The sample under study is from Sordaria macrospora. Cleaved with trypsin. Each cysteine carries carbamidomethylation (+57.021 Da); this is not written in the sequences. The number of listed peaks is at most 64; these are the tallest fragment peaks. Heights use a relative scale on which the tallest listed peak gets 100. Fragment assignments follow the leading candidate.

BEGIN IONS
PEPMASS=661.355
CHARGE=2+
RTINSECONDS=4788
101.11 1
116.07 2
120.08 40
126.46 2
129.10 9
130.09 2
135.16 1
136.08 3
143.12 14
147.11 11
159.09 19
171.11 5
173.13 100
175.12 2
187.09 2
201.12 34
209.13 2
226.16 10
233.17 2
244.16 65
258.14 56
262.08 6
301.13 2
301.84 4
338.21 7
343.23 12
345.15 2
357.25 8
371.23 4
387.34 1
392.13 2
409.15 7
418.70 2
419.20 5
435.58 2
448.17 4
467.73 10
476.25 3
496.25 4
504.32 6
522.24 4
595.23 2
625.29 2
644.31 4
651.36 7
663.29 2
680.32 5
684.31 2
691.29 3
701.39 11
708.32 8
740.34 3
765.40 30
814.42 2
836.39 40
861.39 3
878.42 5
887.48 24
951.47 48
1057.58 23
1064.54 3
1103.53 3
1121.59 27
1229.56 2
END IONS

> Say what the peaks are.
y1: 147.11
y2: 244.16
y3: 357.25
y4: 504.32
y5: 651.36
y6: 765.40
y7: 951.47
y9: 1121.59
b2: 201.12
b3: 258.14
b4: 371.23
y1-H2O: 129.10
y1-NH3: 130.09
y2-H2O: 226.16
y7-CH4SO: 887.48
y7-NH3++: 467.73
y9-CH4SO: 1057.58
a2: 173.13
a4: 343.23
int. LG-CO: 143.12
int. LG: 171.11
int. NM(+15.99): 262.08
int. WN: 301.13
int. NM(+15.99)F: 409.15
int. WNM(+15.99): 448.17
int. NM(+15.99)FL: 522.24
int. WNM(+15.99)F: 595.23
imm K: 101.11
imm F: 120.08
imm W: 159.09

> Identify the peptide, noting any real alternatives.
SLGLWNM(+15.99)FLPK
Estimated confidence: firm

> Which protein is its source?
Uncharacterized protein (SMACR_07559, A0A8S8ZYA4), residues 66 to 76.

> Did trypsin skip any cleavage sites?
The peptide contains none.

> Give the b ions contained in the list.
b2, b3 and b4.

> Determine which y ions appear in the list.
y1, y2, y3, y4, y5, y6, y7 and y9.